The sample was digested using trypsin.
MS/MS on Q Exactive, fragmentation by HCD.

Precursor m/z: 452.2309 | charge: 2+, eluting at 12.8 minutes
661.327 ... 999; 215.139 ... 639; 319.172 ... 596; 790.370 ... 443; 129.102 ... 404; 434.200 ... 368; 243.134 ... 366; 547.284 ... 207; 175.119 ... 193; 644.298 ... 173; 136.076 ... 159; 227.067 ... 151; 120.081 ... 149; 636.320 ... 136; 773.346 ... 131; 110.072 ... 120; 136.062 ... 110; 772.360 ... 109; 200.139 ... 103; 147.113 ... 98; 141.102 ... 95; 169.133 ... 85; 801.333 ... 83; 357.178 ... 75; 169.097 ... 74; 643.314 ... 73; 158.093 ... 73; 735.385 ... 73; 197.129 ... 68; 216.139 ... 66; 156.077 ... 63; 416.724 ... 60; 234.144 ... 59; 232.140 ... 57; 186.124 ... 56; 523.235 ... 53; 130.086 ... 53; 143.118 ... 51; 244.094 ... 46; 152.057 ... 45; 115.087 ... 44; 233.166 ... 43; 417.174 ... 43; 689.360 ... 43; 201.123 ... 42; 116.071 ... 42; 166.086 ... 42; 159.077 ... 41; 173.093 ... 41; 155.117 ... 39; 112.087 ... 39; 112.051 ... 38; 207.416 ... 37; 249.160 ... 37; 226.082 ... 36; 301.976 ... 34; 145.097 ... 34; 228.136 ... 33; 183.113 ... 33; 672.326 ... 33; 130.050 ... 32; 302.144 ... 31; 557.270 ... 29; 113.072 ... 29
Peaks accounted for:
661.327  y6
215.139  a2
319.172  y3
790.370  y7
434.200  y4
243.134  b2
547.284  y5
175.119  y1
644.298  y6-NH3
773.346  y7-NH3
772.360  y7-H2O
200.139  int(NL-CO)
357.178  b3
643.314  y6-H2O
158.093  y1-NH3
232.140  y2
244.094  int(EN)
417.174  y4-NH3
112.087  immonium R-NH3
226.082  int(EN-H2O)
228.136  int(NL)
672.326  b6
302.144  y3-NH3
Peptide call: IENLDSGR (confidence 0.99)
Chemical formula: C36H62N12O15
Precursor mass error: +1.6 ppm
Intensity explained: 62%
Bond coverage: 7 of 7
Measured neutral mass: 902.447 Da
Stretches of unproven order: none